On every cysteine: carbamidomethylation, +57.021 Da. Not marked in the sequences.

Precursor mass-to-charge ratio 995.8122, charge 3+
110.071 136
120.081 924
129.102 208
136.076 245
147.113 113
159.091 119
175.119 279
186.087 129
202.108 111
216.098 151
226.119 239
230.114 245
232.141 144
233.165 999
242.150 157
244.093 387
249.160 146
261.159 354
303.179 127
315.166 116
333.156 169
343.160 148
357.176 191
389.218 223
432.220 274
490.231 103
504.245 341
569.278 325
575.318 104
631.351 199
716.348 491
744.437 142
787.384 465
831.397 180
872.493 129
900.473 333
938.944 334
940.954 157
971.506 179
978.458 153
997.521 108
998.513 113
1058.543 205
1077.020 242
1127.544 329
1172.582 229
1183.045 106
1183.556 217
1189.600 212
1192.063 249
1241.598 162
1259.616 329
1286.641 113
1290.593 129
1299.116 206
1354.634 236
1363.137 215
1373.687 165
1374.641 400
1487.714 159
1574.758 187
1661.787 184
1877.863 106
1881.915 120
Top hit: FIQDVETYLSQSSLDSNSALAFHQER
P(correct): 0.99
PTMs: none | Chemical formula: C130H197N35O46 | Theoretical neutral mass: 2984.4152 Da | Mass error: -0.1 ppm | Explained intensity: 75% | Backbone bonds with an ion: 21 of 25 | Measured neutral mass: 2984.415 Da | Order taken from the database: F1-I2, Y8-L9, S10-Q11, Q24-E25
Matched peaks:
175.119	y1
432.220	y3
569.278	y4
716.348	y5
787.384	y6
900.473	y7
971.506	y8
1058.543	y9
1172.582	y10
1259.616	y11
1374.641	y12
1487.714	y13
1574.758	y14
1661.787	y15
831.397	y15^2+
938.944	y17^2+
1077.020	y19^2+
1127.544	y20^2+
1192.063	y21^2+
1241.598	y22^2+
1299.116	y23^2+
1363.137	y24^2+
261.159	b2
389.218	b3
504.245	b4
1183.556	y21-NH3^2+
1290.593	y23-NH3^2+
1354.634	y24-NH3^2+
978.458	b8-H2O
233.165	a2
216.098	int(SQ)
242.150	int(IQ)
244.093	int(QD)
343.160	int(QDV)
357.176	int(IQD)
110.071	immonium H
120.081	immonium F
136.076	immonium Y

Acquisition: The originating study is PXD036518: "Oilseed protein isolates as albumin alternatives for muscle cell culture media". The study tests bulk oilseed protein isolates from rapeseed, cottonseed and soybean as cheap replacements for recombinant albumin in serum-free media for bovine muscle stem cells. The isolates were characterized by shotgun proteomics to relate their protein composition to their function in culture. The sample: organism: Brassica napus; material: rapeseed protein isolate; extract: alkaline extraction, acid precipitation, soluble at pH 7.2, ultrafiltration 3 kDa. Proteolysis was carried out with trypsin. Run on Orbitrap Exploris 480, fragmented with HCD.